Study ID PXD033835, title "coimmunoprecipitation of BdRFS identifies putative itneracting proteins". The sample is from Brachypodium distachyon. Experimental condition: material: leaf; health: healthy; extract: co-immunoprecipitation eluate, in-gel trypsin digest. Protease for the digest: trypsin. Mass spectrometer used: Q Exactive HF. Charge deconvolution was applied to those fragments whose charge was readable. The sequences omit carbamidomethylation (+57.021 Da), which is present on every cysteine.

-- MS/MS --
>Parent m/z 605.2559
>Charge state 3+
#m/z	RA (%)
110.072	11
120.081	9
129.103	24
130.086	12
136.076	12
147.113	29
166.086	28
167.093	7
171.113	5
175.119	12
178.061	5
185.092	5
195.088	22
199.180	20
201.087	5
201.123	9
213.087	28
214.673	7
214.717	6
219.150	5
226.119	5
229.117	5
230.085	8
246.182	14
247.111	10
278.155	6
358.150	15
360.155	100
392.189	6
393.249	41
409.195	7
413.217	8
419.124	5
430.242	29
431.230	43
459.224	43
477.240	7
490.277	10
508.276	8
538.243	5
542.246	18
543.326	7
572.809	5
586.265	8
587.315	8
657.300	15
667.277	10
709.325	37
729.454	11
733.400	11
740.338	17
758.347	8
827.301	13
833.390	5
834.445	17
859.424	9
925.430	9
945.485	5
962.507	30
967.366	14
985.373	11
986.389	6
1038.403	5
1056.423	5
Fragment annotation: 147.11 -> y1, 129.10 -> y1-H2O, 195.09 -> b2, 740.34 -> b7-H2O, 657.30 -> b6, 358.15 -> b3, 967.37 -> y8-H2O, 827.30 -> y6, 136.08 -> imm Y, 130.09 -> y1-NH3, 110.07 -> imm H, 985.37 -> y8, 667.28 -> y5, 586.27 -> b5, 758.35 -> b7, 409.20 -> y3, 167.09 -> a2, 278.16 -> y2, 1056.42 -> y9, 1038.40 -> y9-H2O, 538.24 -> y4, 419.12 -> int. CEE
Possible peptides: {"GHYLN[+0.9840]ATAGTCEEMMK": "secure"}
PTMs: deamidation on N5 | Molecular formula: C74H116N20O27S3 | Calculated monoisotopic mass: 1812.7481 Da | Precursor mass error: -1.2 ppm | Cleavages seen: 12 of 15 | Residues the ladder does not order: G1-H2, L4-N5, G9-T10